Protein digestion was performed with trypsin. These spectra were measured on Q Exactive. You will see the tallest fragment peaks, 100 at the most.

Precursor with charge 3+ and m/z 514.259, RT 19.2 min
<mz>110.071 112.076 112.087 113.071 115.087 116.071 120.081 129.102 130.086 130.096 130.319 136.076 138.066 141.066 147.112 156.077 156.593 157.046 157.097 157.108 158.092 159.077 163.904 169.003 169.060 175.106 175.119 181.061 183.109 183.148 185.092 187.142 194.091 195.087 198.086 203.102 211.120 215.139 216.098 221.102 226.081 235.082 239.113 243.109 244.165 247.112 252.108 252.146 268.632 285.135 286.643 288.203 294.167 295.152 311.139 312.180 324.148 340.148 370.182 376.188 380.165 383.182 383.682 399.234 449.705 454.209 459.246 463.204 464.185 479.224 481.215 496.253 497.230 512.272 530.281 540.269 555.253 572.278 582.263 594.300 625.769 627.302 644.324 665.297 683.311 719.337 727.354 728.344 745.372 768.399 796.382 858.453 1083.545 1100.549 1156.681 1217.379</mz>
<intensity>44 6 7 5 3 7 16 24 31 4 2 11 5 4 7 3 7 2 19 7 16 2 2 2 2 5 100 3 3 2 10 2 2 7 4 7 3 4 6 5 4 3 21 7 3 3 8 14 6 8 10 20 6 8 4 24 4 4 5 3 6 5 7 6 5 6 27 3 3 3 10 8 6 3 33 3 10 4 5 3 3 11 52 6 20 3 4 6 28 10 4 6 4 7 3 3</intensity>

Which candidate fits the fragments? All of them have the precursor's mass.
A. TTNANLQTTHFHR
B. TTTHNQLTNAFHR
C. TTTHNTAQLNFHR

B - TTTHNQLTNAFHR. Count the b and y ions that match: 5 for A, 13 for B and 7 for C.

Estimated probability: 0.99
Labelled peaks: 175.119 y1 +R, 312.180 y2 +H, 156.593 y2^2, 459.246 y3 +F, 530.281 y4 +A, 644.324 y5 +N, 745.372 y6 +T, 858.453 y7 +L, 1100.549 y9 +NQ, 203.102 b2 +TT, 555.253 b5 +THN, 683.311 b6 +Q, 796.382 b7 +L, 157.108 y1-18, 158.092 y1-17, 294.167 y2-18, 295.152 y2-17, 512.272 y4-18, 627.302 y5-17, 727.354 y6-18, 728.344 y6-17, 1083.545 y9-17, 185.092 b2-18, 665.297 b6-18, 175.106 a2, 768.399 a7, 187.142 int(LT-28), 198.086 int(TN-18), 211.120 int(TH-28), 215.139 int(LT), 216.098 int(TN), 221.102 int(TH-18), 239.113 int(TH), 243.109 int(NQ), 252.108 int(HN), 285.135 int(FH), 380.165 int(HNQ), 481.215 int(THNQ), 110.071 imm. H, 112.087 imm. R-17, 120.081 imm. F